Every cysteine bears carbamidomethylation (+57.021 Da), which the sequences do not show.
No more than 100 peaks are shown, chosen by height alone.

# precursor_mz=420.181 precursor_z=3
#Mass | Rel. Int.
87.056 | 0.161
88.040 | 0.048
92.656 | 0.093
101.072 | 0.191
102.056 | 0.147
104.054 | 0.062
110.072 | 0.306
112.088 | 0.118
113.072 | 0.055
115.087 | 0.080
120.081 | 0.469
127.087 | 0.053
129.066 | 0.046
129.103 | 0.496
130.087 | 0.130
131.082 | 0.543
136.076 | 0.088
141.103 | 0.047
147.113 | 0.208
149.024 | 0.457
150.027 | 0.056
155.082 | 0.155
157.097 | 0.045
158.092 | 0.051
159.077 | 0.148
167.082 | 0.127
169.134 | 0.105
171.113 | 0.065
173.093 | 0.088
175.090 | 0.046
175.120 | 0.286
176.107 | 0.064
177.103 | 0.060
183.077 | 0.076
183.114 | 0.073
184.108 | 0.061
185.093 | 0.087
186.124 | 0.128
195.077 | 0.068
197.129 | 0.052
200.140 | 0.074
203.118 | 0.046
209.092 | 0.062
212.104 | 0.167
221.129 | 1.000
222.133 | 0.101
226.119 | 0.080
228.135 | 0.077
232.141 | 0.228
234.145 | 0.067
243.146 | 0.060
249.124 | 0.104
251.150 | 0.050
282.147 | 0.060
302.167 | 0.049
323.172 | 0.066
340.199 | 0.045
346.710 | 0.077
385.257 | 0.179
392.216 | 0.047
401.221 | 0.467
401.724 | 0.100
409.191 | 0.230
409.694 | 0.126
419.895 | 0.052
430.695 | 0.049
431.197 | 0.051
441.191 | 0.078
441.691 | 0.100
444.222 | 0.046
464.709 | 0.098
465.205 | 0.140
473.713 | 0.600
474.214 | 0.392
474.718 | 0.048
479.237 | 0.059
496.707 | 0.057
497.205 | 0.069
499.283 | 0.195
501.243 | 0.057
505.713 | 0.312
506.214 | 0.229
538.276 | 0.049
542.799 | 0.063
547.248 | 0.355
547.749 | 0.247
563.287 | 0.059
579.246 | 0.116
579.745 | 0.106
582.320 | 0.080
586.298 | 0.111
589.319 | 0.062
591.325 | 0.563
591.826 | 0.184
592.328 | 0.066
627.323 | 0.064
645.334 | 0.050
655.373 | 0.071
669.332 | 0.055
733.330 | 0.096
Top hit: TFECRGM[Oxidation]EGR (99%)
Elemental formula: C49H79N17O18S2
Calculated mass: 1257.5230 Da
Bonds covered: 5 of 9
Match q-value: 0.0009
Neutral mass: 1257.521 Da
Stretches of unproven order: C4-E8
Ions assigned:
a2 221.129
y8-CH4SO 2+ 473.713
immonium F 120.081
y8-CH4SO 2+ isotope 474.214
y9-CH4SO 2+ 547.248
y8 2+ 505.713
y1 175.120
y9-CH4SO 2+ isotope 547.749
y7-CH4SO 2+ 409.191
y8 2+ isotope 506.214
y2 232.141
immonium E 102.056
y7-CH4SO 2+ isotope 409.694
immonium R-NH3 112.088
y9 2+ 579.246
y9 2+ isotope 579.745
b2 249.124
a2 isotope 222.133
y7 2+ 441.191
y8-H2O 2+ isotope 497.205
immonium M 104.054
y5-CH4SO 501.243
y8-H2O 2+ 496.707
y1-NH3 158.092
y8-CH4SO 2+ 2nd isotope 474.718
y4-CH4SO 444.222

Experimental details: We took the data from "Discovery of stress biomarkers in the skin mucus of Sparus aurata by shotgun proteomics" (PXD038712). The sample material stems from Sparus aurata. Digestion: trypsin. Spectra from Q Exactive.